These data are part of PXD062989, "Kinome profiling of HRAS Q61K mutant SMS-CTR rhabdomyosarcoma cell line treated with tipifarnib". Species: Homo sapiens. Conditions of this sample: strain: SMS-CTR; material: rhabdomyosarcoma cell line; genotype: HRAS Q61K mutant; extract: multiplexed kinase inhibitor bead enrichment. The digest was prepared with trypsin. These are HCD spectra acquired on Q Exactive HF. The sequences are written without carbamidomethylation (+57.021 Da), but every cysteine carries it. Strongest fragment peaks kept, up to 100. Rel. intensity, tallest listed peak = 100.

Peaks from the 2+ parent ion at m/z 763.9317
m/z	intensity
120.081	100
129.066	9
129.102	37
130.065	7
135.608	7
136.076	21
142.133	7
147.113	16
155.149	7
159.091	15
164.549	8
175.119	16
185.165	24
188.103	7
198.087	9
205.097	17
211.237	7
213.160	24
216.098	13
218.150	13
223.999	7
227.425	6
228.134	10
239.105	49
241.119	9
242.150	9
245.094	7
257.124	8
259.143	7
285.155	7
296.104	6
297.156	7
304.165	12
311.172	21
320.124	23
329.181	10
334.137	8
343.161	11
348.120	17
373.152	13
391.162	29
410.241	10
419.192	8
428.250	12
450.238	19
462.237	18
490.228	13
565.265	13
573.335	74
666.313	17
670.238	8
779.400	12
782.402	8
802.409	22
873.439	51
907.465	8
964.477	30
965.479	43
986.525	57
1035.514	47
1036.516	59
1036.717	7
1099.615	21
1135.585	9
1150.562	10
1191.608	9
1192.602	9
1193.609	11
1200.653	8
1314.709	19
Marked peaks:
- y1 +R, 175.119
- y5, 573.335
- y7 +ND, 802.409
- y8 +A, 873.439
- y9 +L, 986.525
- y10 +L, 1099.615
- y11 +T, 1200.653
- y12 +N, 1314.709
- b2 +LV, 213.160
- b4 +NT, 428.250
- b4-H2O, 410.241
- b11-NH3, 1135.585
- a2, 185.165
- int. NTL-H2O, 311.172
- int. NTL, 329.181
Assignment: LVNTLLANDPTSLR
Match probability: 99%
Close rivals: n/a
PTMs: none | Elemental formula: C66H115N19O22 | Intensity explained: 30% | Bond coverage: 8 of 13 | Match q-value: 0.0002 | Source protein: Serine/threonine-protein kinase mTOR (MTOR, P42345) | Location: 2204-2217 | Species: Homo sapiens | Cleavage: one end was not made by the enzyme | Stretches of unproven order: L1-V2, N8-D9, P10-L13